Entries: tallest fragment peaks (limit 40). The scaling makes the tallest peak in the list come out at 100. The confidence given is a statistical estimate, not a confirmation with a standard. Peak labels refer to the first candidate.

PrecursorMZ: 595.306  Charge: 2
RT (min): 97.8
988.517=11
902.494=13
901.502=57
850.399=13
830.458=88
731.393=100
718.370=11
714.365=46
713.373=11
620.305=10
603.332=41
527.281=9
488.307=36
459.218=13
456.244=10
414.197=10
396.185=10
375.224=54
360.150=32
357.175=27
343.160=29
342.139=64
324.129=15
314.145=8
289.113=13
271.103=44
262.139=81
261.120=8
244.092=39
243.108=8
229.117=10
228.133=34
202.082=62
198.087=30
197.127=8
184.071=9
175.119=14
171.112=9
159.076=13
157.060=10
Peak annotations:
| m/z | ion |
|---|---|
| 159.076 | int SA |
| 171.112 | int AV |
| 184.071 | b3-H2O |
| 202.082 | b3 |
| 228.133 | int VQ |
| 229.117 | int DI |
| 244.092 | int QD |
| 261.120 | a4 |
| 262.139 | y2 |
| 271.103 | b4-H2O |
| 289.113 | b4 |
| 342.139 | b5-H2O |
| 343.160 | int VQD |
| 357.175 | int QDI |
| 360.150 | b5 |
| 375.224 | y3 |
| 414.197 | int AVQD |
| 456.244 | int VQDI |
| 459.218 | b6 |
| 488.307 | y4 |
| 603.332 | y5 |
| 713.373 | y6-H2O |
| 714.365 | y6-NH3 |
| 731.393 | y6 |
| 830.458 | y7 |
| 901.502 | y8 |
| 988.517 | y9 |
Candidate sequences:
- SGGSAVQDIIDK (99%)
Formula: C49H84N14O20
Monoisotopic mass: 1188.5986 Da
Share of listed intensity explained: 86%
Bonds covered: 8 of 11
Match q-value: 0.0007
Measured neutral mass: 1188.597 Da
Cleavage: one end was not made by the enzyme
Residues the ladder does not order: S1-G3, D11-K12

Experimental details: Conditions of this sample: organism: Trichodesmium; material: colonies of mixed morphology; setting: open ocean surface, subtropical Atlantic; extract: SDS protein extract, tryptic digest. Cleaved with trypsin. The mass spectrometer used for acquisition was Q Exactive HF.